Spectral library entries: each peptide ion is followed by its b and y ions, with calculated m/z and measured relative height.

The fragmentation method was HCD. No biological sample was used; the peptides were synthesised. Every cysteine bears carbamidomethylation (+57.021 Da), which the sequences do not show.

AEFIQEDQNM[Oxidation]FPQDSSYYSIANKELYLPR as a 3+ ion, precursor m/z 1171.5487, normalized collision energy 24
(175.119;4) [y1] (201.087;25) [b2] (272.172;28) [y2] (348.155;100) [b3] (385.256;19) [y3]
(461.239;35) [b4] (516.795;2) [y8++] (548.319;9) [y4] (552.314;11) [y9++] (589.298;19) [b5]
(608.856;4) [y10++] (652.372;13) [y11++] (661.403;8) [y5] (718.341;21) [b6] (733.904;11) [y12++]
(790.446;6) [y6] (815.435;5) [y13++] (833.368;11) [b7] (858.951;6) [y14++] (902.467;13) [y15++]
(959.981;7) [y16++] (961.426;11) [b8] (1032.584;5) [y8] (1072.537;78) [y18++] (1075.469;7) [b9]
(1103.621;9) [y9] (1219.589;7) [y20++] (1222.505;13) [b10] (1276.610;8) [y21++] (1303.737;5) [y11]
(1340.639;5) [y22++] (1369.573;14) [b11] (1398.153;6) [y23++] (1462.674;5) [y24++] (1526.703;3) [y25++]

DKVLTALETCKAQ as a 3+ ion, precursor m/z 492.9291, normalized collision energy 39
(147.076;80) [y1] (218.114;20) [y2] (244.129;39) [b2] (253.623;4) [y4++] (304.147;14) [y5++]
(343.198;40) [b3] (346.208;100) [y3] (456.282;27) [b4] (506.239;69) [y4] (557.329;19) [b5]
(607.287;68) [y5] (628.366;90) [b6] (736.329;26) [y6] (741.451;16) [b7] (849.413;4) [y7]

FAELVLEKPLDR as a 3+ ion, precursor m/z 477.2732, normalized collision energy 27
(175.119;14) [y1] (219.113;31) [b2] (250.645;3) [y4++] (290.146;1) [y2] (314.692;3) [y5++]
(348.155;9) [b3] (379.214;2) [y6++] (403.230;1) [y3] (435.756;18) [y7++] (461.239;3) [b4]
(485.290;27) [y8++] (500.283;36) [y4] (514.295;1) [b9++] (541.832;29) [y9++] (560.308;2) [b5]
(606.353;100) [y10++] (628.378;16) [y5] (641.872;87) [y11++] (673.392;1) [b6] (757.420;15) [y6]
(802.435;1) [b7] (870.504;18) [y7] (969.573;6) [y8] (1082.657;1) [y9]